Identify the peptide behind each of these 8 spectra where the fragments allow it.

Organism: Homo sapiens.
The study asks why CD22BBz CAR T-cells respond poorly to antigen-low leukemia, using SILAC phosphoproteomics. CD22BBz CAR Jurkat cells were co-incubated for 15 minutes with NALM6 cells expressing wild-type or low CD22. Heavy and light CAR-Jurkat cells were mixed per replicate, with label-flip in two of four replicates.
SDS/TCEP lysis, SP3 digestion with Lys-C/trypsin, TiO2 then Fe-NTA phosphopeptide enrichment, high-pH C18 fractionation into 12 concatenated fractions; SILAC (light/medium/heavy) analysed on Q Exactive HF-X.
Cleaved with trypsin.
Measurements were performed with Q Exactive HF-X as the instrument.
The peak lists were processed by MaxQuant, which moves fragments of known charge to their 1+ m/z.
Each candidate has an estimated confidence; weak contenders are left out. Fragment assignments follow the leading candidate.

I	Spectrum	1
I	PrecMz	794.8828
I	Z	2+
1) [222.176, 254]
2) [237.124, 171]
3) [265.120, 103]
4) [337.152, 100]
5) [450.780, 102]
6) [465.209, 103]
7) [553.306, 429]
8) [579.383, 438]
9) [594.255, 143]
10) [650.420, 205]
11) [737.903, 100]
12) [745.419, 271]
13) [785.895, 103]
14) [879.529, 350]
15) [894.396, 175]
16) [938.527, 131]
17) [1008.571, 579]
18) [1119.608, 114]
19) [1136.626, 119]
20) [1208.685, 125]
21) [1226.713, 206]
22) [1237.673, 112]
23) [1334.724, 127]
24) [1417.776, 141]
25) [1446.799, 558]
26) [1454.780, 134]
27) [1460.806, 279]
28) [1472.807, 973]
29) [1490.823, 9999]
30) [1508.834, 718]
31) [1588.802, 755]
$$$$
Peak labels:
m/z 222.176: y2+ +AK[+4.0251]
m/z 579.383: y5+ +PFI
m/z 650.420: y6+ +A
m/z 879.529: y8+ +TQ
m/z 1008.571: y9+ +E
m/z 1136.626: y10+ +Q
m/z 1237.673: y11+ +T
m/z 1334.724: y12+ +P
m/z 1119.608: y10-NH3+
Plausible peptides:
* SS[+79.9663]PTQETQAPFIAK[+4.0251] - 0.55
* S[+79.9663]SPTQETQAPFIAK[+4.0251] - 0.35
From protein: Isoform 5 of Zinc finger protein 185 (ZNF185, O15231-5) | Residues: 42-55 | Protein's organism: Homo sapiens

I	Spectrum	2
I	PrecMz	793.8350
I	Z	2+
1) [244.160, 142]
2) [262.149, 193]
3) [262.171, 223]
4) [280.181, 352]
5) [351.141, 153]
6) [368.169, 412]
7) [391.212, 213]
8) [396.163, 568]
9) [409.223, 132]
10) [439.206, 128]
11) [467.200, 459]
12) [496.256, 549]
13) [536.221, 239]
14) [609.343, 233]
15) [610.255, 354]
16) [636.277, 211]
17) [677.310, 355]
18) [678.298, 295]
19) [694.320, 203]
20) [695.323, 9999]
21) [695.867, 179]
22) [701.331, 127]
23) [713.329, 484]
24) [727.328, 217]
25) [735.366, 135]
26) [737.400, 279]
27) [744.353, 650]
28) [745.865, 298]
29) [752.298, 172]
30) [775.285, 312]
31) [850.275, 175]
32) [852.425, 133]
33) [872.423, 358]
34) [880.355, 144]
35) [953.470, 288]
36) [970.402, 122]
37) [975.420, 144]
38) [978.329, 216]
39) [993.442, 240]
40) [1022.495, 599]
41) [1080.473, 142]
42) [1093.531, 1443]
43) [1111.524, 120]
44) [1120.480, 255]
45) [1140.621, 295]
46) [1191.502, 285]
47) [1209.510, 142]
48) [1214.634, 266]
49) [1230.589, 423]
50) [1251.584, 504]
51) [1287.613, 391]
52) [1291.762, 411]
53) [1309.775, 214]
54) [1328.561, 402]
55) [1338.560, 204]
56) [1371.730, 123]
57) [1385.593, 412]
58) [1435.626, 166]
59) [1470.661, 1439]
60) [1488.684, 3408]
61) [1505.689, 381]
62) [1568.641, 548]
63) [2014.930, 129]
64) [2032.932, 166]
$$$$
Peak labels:
m/z 280.181: y2+ +EK[+4.0251]
m/z 409.223: y3+ +E
m/z 496.256: y4+ +S
m/z 609.343: y5+ +L
m/z 737.400: y6+ +Q
m/z 852.425: y7+ +D
m/z 953.470: y8+ +T
m/z 1120.480: y9+ +S[+79.9663]
m/z 1191.502: y10+ +A
m/z 1328.561: y11+ +H
m/z 1385.593: y12+ +G
m/z 396.163: b4+
m/z 467.200: b5+ +A
m/z 850.275: b8+ +S[+79.9663]TD
m/z 978.329: b9+ +Q
m/z 262.171: y2-H2O+
m/z 391.212: y3-H2O+
m/z 1022.495: y9-H3PO4+
m/z 1093.531: y10-H3PO4+
m/z 1230.589: y11-H3PO4+
m/z 1287.613: y12-H3PO4+
m/z 701.331: y13-H3PO4++
m/z 536.221: b6-H3PO4+
m/z 752.298: b8-H3PO4+
m/z 880.355: b9-H3PO4+
m/z 993.442: b10-H3PO4+
m/z 1080.473: b11-H3PO4+
m/z 1209.510: b12-H3PO4+
m/z 1338.560: b13-H3PO4+
m/z 368.169: a4+
m/z 439.206: a5+
Plausible peptides:
* SNGHAS[+79.9663]TDQLSEEK[+4.0251] - 0.95
Mass error: -0.3 ppm | Backbone bonds with an ion: 11 of 13 | From protein: Ras-related protein Rab-27A (RAB27A, P51159) | Residues: 201-214 | Protein's organism: Homo sapiens

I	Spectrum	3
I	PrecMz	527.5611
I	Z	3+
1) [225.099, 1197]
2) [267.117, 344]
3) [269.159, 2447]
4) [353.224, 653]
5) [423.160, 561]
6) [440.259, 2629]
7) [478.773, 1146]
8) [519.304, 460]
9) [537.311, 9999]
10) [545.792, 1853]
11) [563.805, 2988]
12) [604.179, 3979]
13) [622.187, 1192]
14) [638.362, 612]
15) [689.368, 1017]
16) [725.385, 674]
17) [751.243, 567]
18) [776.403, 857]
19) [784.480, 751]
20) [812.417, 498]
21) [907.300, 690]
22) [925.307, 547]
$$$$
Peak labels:
m/z 353.224: y3+ +ATR[+6.0201]
m/z 440.259: y4+ +S
m/z 537.311: y5+ +P
m/z 269.159: y5++
m/z 638.362: y6+ +T
m/z 725.385: y7+ +S
m/z 812.417: y8+ +S
m/z 225.099: b2+ +HS
m/z 622.187: b5+ +S[+79.9663]ET
m/z 519.304: y5-H2O+
m/z 423.160: b4-H3PO4+
m/z 604.179: b5-H2O+
m/z 751.243: b6-H2O+
m/z 925.307: b8-H2O+
Plausible peptides:
* HSS[+79.9663]ETFSSTPSATR[+6.0201] - 0.80
* HS[+79.9663]SETFSSTPSATR[+6.0201] - 0.10
From protein: Insulin receptor substrate 1 (IRS1, P35568) | Residues: 1099-1112 | Protein's organism: Homo sapiens

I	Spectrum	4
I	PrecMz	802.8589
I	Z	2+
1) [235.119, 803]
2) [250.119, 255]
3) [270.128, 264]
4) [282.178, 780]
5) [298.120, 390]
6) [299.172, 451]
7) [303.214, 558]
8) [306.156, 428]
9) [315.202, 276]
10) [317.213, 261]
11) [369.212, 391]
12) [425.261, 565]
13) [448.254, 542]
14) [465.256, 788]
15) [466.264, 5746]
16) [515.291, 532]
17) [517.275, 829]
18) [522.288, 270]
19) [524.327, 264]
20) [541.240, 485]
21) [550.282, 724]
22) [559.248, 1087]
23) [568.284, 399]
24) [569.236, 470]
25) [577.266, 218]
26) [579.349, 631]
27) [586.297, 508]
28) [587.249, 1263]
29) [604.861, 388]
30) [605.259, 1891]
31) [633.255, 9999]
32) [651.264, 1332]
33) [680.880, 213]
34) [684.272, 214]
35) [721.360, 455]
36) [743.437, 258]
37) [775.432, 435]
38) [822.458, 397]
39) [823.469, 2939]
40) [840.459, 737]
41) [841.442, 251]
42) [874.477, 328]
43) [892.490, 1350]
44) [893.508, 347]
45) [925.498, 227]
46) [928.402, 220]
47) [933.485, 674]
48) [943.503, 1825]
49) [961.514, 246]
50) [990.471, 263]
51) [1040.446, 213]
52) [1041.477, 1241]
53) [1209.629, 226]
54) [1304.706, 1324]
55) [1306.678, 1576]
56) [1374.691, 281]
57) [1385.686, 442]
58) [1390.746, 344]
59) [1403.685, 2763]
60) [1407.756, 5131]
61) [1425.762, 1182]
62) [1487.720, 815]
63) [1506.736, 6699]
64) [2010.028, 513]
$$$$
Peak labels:
m/z 282.178: y2+ +MK[+4.0251]
m/z 369.212: y3+ +S
m/z 466.264: y4+ +P
m/z 579.349: y5+ +L
m/z 823.469: y7+ +PF
m/z 990.471: y8+ +S[+79.9663]
m/z 1209.629: y10+ +SK[+4.0251]
m/z 1306.678: y11+ +P
m/z 448.254: y4-H2O+
m/z 892.490: y8-H3PO4+
m/z 298.120: b3-H3PO4+
m/z 517.275: b5-H3PO4+
m/z 684.272: b6-H3PO4+
m/z 928.402: b8-H3PO4+
m/z 1041.477: b9-H3PO4+
m/z 317.213: int PSK[+4.0251]
Plausible peptides:
* MS[+79.9663]PSK[+4.0251]S[+79.9663]PFLPSMK[+4.0251] - 0.99
Mass error: +0.0 ppm | Backbone bonds with an ion: 8 of 12 | From protein: AT-rich interactive domain-containing protein 1B (ARID1B, Q8NFD5) | Residues: 1637-1649 | Protein's organism: Homo sapiens

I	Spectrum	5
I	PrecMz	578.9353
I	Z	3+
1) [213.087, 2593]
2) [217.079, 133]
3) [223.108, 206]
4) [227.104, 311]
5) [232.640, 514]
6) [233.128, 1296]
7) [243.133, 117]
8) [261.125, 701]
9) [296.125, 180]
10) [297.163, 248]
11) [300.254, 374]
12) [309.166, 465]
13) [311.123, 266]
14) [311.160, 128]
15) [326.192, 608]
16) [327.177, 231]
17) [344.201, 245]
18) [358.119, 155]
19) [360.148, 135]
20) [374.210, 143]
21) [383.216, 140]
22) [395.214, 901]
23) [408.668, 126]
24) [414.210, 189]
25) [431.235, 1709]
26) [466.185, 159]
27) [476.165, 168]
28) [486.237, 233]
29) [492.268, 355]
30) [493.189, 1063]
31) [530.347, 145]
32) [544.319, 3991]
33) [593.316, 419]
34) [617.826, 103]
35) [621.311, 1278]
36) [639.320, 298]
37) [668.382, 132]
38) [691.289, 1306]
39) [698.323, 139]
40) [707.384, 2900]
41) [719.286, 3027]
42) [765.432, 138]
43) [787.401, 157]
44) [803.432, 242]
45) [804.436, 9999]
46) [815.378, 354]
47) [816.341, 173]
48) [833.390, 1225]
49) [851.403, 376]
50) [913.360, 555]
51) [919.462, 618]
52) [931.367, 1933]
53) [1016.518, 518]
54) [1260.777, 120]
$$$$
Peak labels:
m/z 344.201: y2+ +YR[+6.0201]
m/z 431.235: y3+ +S
m/z 544.319: y4+ +L
m/z 707.384: y5+ +Y
m/z 804.436: y6+ +P
m/z 919.462: y7+ +D
m/z 1016.518: y8+ +P
m/z 326.192: b2+ +YR[+6.0201]
m/z 493.189: b3+ +S[+79.9663]
m/z 719.286: b5+ +PE
m/z 360.148: b5++
m/z 816.341: b6+ +P
m/z 408.668: b6++
m/z 931.367: b7+ +D
m/z 466.185: b7++
m/z 327.177: y2-NH3+
m/z 414.210: y3-NH3+
m/z 787.401: y6-NH3+
m/z 309.166: b2-NH3+
m/z 395.214: b3-H3PO4+
m/z 476.165: b3-NH3+
m/z 492.268: b4-H3PO4+
m/z 621.311: b5-H3PO4+
m/z 311.160: b5-H3PO4++
m/z 833.390: b7-H3PO4+
m/z 913.360: b7-H2O+
m/z 691.289: a5+
m/z 213.087: int PD
m/z 227.104: int PE
m/z 233.128: int PY-CO
m/z 261.125: int PY
m/z 374.210: int PYL
Plausible peptides:
* YR[+6.0201]S[+79.9663]PEPDPYLSYR[+6.0201] - 0.99
Mass error: -0.7 ppm | Backbone bonds with an ion: 9 of 12 | From protein: Dual specificity protein kinase CLK3 (CLK3, P49761) | Residues: 7-19 | Protein's organism: Homo sapiens

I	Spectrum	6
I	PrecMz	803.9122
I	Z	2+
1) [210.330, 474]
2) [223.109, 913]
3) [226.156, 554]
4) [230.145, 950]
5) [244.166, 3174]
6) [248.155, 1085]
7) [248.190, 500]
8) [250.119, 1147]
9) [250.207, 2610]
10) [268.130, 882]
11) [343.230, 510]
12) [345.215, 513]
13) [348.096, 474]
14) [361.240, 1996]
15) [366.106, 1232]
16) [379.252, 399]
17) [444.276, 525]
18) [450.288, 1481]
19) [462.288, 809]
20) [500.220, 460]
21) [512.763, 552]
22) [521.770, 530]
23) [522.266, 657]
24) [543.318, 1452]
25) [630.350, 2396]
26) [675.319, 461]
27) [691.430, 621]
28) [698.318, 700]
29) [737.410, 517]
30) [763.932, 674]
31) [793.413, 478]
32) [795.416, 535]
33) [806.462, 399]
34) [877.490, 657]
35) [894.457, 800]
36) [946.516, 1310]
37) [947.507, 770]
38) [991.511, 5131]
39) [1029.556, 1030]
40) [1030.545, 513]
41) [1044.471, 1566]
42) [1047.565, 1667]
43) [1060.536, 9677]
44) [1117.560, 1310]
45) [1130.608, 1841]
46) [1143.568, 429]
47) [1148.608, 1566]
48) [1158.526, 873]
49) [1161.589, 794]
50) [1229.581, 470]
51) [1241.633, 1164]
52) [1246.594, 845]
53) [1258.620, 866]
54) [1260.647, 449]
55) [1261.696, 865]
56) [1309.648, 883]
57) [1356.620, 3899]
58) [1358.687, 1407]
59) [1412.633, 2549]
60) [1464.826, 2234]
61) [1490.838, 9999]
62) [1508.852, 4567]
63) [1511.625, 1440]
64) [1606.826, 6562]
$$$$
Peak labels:
m/z 250.207: y2+ +VK[+4.0251]
m/z 379.252: y3+ +E
m/z 450.288: y4+ +A
m/z 691.430: y6+ +QI
m/z 806.462: y7+ +D
m/z 877.490: y8+ +A
m/z 1246.594: y11+ +TTS[+79.9663]
m/z 248.155: b2+ +K[+4.0251]D
m/z 361.240: b3+ +I
m/z 462.288: b4+ +T
m/z 946.516: y9-H3PO4+
m/z 1047.565: y10-H3PO4+
m/z 1148.608: y11-H3PO4+
m/z 1261.696: y12-H3PO4+
m/z 230.145: b2-H2O+
m/z 343.230: b3-H2O+
m/z 444.276: b4-H2O+
m/z 1130.608: b11-H3PO4+
m/z 1606.826: prec+
Plausible peptides:
* K[+4.0251]DITTS[+79.9663]ADQIAEVK[+4.0251] - 0.90
* K[+4.0251]DITT[+79.9663]SADQIAEVK[+4.0251] - 0.05
Mass error: -0.2 ppm | Backbone bonds with an ion: 9 of 13 | From protein: Protein phosphatase Slingshot homolog 2 (SSH2, Q76I76) | Residues: 482-495 | Protein's organism: Homo sapiens

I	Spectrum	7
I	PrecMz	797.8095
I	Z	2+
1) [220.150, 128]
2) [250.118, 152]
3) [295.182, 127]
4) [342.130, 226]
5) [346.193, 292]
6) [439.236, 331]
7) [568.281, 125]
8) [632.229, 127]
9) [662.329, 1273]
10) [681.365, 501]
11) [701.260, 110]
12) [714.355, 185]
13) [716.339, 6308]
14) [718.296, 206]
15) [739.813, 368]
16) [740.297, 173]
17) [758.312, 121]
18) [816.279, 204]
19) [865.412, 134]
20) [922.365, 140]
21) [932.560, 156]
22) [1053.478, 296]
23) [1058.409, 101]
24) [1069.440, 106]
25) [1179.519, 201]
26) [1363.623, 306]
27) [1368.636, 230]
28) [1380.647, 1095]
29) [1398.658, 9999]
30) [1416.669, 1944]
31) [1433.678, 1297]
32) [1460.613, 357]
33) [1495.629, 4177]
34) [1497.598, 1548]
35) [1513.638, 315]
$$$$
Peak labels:
m/z 295.182: y3+ +GGR[+6.0201]
m/z 439.236: y5+ +GS
m/z 568.281: y6+ +E
m/z 681.365: y7+ +L
m/z 220.150: b2+ +GR[+6.0201]
m/z 632.229: b6+
m/z 865.412: y9-H3PO4+
m/z 1053.478: y11-H3PO4+
m/z 346.193: b4-H3PO4+
m/z 701.260: b7-H3PO4+
m/z 816.279: b8-H3PO4+
m/z 1058.409: b10-H3PO4+
Plausible peptides:
* GR[+6.0201]GS[+79.9663]GMS[+79.9663]DLEGSGGR[+6.0201] - 0.90
Mass error: -0.1 ppm | Backbone bonds with an ion: 6 of 14 | From protein: Proline-rich protein 5 (PRR5, P85299) | Residues: 370-384 | Protein's organism: Homo sapiens

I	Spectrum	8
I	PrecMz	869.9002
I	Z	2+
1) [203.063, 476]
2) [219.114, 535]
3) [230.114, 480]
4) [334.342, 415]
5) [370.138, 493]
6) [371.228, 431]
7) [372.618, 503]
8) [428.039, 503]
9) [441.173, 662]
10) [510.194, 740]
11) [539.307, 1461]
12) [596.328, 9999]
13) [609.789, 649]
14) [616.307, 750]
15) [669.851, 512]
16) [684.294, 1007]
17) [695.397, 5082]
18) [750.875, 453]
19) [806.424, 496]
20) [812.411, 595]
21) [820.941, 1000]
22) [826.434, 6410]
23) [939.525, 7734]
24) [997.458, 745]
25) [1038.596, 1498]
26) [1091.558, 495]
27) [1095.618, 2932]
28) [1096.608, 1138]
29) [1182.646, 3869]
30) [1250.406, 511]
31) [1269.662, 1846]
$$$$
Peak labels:
m/z 539.307: y4+
m/z 596.328: y5+ +G
m/z 695.397: y6+ +V
m/z 826.434: y7+ +M
m/z 939.525: y8+ +L
m/z 1038.596: y9+ +V
m/z 1095.618: y10+ +G
m/z 1182.646: y11+ +S
m/z 669.851: y13-H2O++
Plausible peptides:
* GTGS[+79.9663]SSSGVLMVGPNFR[+6.0201] - 0.35
* GTGSS[+79.9663]SSGVLMVGPNFR[+6.0201] - 0.35
* GT[+79.9663]GSSSSGVLMVGPNFR[+6.0201] - 0.20
From protein: Casein kinase I isoform gamma-3 (CSNK1G3, Q9Y6M4) | Residues: 28-44 | Protein's organism: Homo sapiens